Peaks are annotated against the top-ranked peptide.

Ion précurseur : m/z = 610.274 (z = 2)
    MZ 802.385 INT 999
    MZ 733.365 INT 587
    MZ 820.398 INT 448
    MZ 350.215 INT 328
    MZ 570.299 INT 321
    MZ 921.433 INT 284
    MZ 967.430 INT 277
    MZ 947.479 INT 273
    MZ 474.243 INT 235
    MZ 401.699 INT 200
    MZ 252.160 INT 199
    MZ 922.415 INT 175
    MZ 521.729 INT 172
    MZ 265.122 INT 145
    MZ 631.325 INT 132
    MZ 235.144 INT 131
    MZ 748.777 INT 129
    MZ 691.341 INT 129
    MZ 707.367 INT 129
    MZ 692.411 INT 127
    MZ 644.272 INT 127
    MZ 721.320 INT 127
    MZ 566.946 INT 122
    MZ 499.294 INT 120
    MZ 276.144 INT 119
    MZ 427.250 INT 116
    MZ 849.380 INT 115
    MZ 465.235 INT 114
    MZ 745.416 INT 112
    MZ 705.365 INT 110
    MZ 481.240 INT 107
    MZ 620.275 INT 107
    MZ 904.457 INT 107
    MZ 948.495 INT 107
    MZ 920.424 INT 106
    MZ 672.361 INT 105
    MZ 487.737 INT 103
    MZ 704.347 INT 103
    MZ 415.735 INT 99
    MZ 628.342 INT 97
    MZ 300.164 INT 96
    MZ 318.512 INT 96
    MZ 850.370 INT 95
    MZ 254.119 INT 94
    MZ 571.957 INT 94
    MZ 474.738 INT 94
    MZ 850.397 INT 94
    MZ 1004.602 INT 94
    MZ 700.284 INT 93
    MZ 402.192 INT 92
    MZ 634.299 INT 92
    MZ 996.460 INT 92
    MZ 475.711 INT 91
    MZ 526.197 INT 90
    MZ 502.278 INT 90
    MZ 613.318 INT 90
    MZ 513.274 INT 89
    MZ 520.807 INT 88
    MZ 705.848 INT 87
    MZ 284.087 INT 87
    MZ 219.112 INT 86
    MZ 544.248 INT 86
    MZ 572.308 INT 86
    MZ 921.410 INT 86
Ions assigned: b7-H2O (802.385) | b6 (733.365) | b7 (820.398) | b3 (350.215) | b5 (570.299) | b8 (967.430) | b7-H2O^2 (401.699) | a6 (705.365) | b4 (513.274)
Potential peptides:
- IHVYGYSM(ox)AY, almost certain, 99%
Formula: C57H78N12O16S
Monoisotopic mass: 1218.5379 Da
Matched intensity: 34%
Bond coverage: 6 of 9
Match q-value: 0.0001
Stretches of unproven order: I1-V3, A9-Y10

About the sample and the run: The origin of the sample is Homo sapiens. Experimental condition: material: esophagogastric junction tissue. Proteins were subjected to digestion with trypsin. The data come from autoflex.